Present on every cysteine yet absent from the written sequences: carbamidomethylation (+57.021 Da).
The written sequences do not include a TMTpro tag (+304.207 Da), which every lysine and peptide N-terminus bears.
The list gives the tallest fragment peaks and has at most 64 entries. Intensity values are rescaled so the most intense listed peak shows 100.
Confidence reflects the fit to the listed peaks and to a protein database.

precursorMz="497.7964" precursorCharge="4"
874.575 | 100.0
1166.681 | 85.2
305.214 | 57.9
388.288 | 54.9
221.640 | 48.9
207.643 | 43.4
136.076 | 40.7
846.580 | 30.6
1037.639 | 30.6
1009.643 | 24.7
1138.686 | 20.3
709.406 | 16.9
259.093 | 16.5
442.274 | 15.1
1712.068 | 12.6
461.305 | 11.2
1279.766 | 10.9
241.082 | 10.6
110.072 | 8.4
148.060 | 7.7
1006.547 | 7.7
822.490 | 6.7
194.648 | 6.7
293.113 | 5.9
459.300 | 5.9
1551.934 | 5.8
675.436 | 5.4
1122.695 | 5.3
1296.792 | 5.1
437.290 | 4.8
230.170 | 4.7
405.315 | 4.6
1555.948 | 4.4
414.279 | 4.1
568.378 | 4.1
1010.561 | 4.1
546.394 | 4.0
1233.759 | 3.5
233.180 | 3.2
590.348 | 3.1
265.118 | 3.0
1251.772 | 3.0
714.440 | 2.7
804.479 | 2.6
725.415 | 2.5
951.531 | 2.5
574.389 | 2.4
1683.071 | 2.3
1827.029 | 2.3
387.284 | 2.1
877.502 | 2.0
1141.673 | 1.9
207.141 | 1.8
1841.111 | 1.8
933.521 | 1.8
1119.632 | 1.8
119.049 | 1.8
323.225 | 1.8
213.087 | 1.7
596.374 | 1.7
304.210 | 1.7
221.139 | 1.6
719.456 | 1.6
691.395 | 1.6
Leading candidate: HKYELKEE [confident]
PTMs: only the fixed ones; Elemental formula: C72[13C]21H149N15[15N]6O25; Monoisotopic mass: 1987.1560 Da; Species: Python bivittatus; Measured neutral mass: 1987.156 Da; Order not shown by the fragments: none
Annotated peaks:
110.07 → immonium H
136.08 → immonium Y
148.06 → y1
221.64 → b1²⁺
259.09 → y2-H2O
265.12 → int YE-CO
293.11 → int YE
305.21 → whole tag
414.28 → a1
442.27 → b1
546.39 → int LK
568.38 → int KY-CO
596.37 → int KY
675.44 → int ELK
691.40 → y3-H2O
709.41 → y3
725.42 → int KYE
804.48 → y4-H2O
822.49 → y4
846.58 → a2
874.58 → b2
933.52 → y5-H2O
951.53 → y5
1009.64 → a3
1037.64 → b3
1138.69 → a4
1166.68 → b4
1251.77 → a5
1279.77 → b5
1712.07 → b6
1841.11 → b7

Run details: The sample under study is from Python bivittatus. Conditions of this sample: material: heart ventricle tissue; mixed: pooled feeding timepoints (TMT multiplex). Protein cleavage by trypsin. Acquired on Q Exactive HF-X. Peaks come from MaxQuant's processed lists, in which most multiply charged fragments are given as 1+.